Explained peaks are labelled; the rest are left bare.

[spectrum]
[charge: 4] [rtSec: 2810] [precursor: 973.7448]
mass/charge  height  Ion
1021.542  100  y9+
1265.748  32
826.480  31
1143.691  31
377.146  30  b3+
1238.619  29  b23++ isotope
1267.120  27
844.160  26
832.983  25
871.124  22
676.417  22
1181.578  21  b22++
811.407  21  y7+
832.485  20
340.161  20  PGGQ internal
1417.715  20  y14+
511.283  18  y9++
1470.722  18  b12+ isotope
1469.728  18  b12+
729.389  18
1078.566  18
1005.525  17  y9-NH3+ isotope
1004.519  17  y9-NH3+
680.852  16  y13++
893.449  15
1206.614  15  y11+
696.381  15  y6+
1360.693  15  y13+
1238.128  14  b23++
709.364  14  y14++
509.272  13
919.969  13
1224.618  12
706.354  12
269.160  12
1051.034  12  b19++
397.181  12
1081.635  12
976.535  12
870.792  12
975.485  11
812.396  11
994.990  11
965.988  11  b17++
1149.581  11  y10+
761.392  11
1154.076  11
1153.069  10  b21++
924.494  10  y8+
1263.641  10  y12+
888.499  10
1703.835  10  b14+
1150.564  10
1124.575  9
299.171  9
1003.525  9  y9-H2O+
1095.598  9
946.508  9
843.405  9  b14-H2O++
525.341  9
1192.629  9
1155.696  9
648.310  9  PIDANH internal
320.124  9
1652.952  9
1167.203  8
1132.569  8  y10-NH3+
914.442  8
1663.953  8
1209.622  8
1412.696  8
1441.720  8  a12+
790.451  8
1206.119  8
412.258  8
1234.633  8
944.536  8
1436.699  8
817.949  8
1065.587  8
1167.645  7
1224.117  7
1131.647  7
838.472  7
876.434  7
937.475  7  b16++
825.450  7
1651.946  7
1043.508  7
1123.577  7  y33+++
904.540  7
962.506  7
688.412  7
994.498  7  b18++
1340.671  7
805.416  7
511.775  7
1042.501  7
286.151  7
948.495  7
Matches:
1. [Carbamidomethyl]-GDFFPPERPQQLPHGLGGIGM[Oxidation]GLGPGGQPIDANHLNK: 25%
2. GDFFPPERPQQLPH[Carbamidomethyl]GLGGIGM[Oxidation]GLGPGGQPIDANHLNK: 15%
3. GD[Carbamidomethyl]FFPPERPQQLPHGLGGIGM[Oxidation]GLGPGGQPIDANHLNK: 10%
The peaks do not settle the modification site.
Observed mass: 3890.950 Da

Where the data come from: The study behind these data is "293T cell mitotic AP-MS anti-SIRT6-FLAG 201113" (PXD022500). The sample originates from Homo sapiens. The sample: strain: HEK293T; material: cells; treatment: paclitaxel (mitotic arrest); time: mitosis; medium: DMEM with 10% fetal bovine serum; extract: anti-FLAG immunoprecipitation, in-gel digest. Enzyme used for proteolysis: trypsin. Instrument: Q Exactive HF (fragmentation by HCD).